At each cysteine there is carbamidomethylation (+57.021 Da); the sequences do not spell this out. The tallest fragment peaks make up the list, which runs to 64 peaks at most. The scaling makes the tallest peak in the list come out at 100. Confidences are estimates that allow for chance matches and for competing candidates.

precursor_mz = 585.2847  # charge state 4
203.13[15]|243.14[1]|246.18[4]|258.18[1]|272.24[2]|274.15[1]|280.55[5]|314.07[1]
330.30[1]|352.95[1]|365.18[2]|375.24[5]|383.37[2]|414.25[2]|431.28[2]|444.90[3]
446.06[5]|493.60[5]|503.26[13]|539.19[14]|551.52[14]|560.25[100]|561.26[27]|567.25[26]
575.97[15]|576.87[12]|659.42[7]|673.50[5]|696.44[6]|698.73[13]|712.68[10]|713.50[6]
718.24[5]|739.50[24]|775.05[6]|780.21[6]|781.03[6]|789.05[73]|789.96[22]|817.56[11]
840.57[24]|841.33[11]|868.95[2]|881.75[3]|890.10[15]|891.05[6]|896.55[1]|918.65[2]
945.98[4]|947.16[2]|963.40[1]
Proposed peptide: SVLSVCFPGCLLTSGEAEQQR (prob. 85%)
Elemental formula: C98H160N28O34S2
Matched intensity: 32%
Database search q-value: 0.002
Source protein: Guanine nucleotide-binding protein subunit alpha-13 (GNA13, Q14344)
Residues: 9-29
Taxon: Homo sapiens
Measured neutral mass: 2337.110 Da
Order not fixed by the main ion series: S1-G9, C10-L12, T13-S14, G15-A17, E18-R21
Annotation: 560.25 y4, 280.55 y4++, 817.56 y7, 503.26 y9++, 696.44 y12++, 890.10 b17++, 561.26 y4 M+1

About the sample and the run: The material is from Homo sapiens. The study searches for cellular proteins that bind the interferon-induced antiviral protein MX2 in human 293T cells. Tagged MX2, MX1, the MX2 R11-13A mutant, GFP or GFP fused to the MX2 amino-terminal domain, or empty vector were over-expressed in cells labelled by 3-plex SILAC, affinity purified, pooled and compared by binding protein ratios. Experimental condition: strain: 293T; material: cell lysate; extract: streptavidin affinity purification. Proteolysis: trypsin. The instrument was LTQ Orbitrap Velos. Low-resolution MS/MS; allow 0.5 m/z on fragment masses.